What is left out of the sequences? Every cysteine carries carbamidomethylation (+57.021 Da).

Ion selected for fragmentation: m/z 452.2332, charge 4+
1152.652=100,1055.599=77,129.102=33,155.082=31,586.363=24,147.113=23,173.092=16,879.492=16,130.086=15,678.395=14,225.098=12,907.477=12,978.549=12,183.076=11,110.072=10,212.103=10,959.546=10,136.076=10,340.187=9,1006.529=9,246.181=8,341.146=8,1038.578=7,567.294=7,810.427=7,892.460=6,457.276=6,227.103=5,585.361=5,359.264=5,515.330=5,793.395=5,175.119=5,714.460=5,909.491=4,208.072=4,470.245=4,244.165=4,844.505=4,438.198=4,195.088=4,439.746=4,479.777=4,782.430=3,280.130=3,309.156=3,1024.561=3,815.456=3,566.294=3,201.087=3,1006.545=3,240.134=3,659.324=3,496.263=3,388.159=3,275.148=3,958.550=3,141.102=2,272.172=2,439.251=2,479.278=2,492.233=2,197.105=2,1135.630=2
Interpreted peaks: 147.11 -> y1; 246.18 -> y2; 457.28 -> y4; 1006.53 -> b9; 129.10 -> y1-H2O; 130.09 -> y1-NH3
Peptide: KPEEKPAEPPMDPNVK
Confidence: 0.90
Alternative assignments: none in contention
Calculated mass: 1804.9029 Da
Precursor error: +0.4 ppm
Matched intensity: 15%
Backbone bonds with an ion: 4 of 15
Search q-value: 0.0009
Protein's organism: Spodoptera frugiperda
Measured neutral mass: 1804.904 Da
Order not shown by the fragments: K1-P9, P10-D12, P13-N14

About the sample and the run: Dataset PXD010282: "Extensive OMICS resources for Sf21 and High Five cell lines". Species in the dataset: Spodoptera frugiperda and Trichoplusia ni. Experimental condition: strain: Sf21; material: cells; extract: tryptic peptides, high pH reversed-phase prefractionated; method: MaxQuant Andromeda peak list, HCD FTMS. Proteolysis: trypsin. The software merged each recognised isotope cluster into one peak at charge 1.